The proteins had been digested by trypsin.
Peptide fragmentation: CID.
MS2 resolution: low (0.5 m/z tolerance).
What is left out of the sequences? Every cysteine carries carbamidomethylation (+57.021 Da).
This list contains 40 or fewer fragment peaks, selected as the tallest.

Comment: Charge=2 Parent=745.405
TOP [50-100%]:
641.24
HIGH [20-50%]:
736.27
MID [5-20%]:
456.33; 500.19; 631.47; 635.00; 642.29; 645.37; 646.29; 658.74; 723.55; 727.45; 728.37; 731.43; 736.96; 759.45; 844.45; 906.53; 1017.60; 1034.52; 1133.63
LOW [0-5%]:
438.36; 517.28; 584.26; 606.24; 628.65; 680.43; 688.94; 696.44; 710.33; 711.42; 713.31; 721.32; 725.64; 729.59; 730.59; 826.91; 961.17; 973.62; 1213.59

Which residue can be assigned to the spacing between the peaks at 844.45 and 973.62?
Difference 129.17, in line with glutamate (E) (residue mass 129.04).

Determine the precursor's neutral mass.
From (m/z − 1.00728) × 2 we get 1488.795 Da.

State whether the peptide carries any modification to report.
No modifications to list.

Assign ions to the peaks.
p-H2O++	736.27
y8	1034.52
y10++	631.47
y7	906.53
y8-NH3	1017.60
y5	646.29
b4	456.33
b7	844.45
y9	1133.63
y4-NH3	500.19
y6	759.45
b6	731.43
b5	584.26
b8	973.62
y11++	688.94
y4	517.28
b4-H2O	438.36

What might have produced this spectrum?
1. IDKVQFLEQQNK (confidence 0.99)

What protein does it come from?
Keratin, type II cytoskeletal 4 (KRT4, P19013), residues 152 to 163.

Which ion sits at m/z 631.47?
That's y10++ at m/z 631.47, in other words the last 10 residues (KVQFLEQQNK), charge 2+.

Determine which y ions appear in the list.
y4, y5, y6, y7, y8, y9, y10 and y11.